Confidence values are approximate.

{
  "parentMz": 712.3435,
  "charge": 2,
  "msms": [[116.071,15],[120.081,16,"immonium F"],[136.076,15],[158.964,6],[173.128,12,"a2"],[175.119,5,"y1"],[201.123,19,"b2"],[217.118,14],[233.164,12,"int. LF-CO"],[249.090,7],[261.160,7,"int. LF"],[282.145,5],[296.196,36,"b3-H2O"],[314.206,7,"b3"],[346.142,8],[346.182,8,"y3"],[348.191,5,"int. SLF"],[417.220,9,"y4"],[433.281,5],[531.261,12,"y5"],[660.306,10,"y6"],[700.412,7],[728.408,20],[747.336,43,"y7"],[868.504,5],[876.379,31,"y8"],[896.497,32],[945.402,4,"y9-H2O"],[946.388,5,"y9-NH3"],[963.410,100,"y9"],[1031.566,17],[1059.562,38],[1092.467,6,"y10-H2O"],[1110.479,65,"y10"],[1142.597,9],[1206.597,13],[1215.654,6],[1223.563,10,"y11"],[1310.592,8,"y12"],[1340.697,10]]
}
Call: LSLFSESENAGNR
Match confidence: 0.99
Mods: none | Molecular formula: C59H94N18O23 | Calculated mass: 1422.6739 Da | Precursor mass error: -1.0 ppm | Matched intensity: 65% | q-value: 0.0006 | Measured neutral mass: 1422.672 Da | Specificity: one end was not made by the enzyme | Residues whose order the peaks leave open: G11-N12

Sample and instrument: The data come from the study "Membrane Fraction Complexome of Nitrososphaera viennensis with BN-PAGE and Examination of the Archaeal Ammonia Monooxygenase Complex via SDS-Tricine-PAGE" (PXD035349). Sample organism: Nitrososphaera viennensis EN76. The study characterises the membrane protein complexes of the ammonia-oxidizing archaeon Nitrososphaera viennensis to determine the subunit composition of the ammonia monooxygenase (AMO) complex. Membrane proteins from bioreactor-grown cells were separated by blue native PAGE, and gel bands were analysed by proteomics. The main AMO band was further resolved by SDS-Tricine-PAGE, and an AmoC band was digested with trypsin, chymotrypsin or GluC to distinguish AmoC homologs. Recorded for this sample: strain: EN76; material: membrane fraction; medium: freshwater medium with ammonium chloride and pyruvate; setting: continuous bioreactor culture; extract: n-dodecyl-beta-D-maltoside solubilised membrane proteins, gel bands. Digestion: trypsin. The data come from Q Exactive HF. Fragment m/z values are singly charged equivalents where a charge could be assigned, and as recorded otherwise.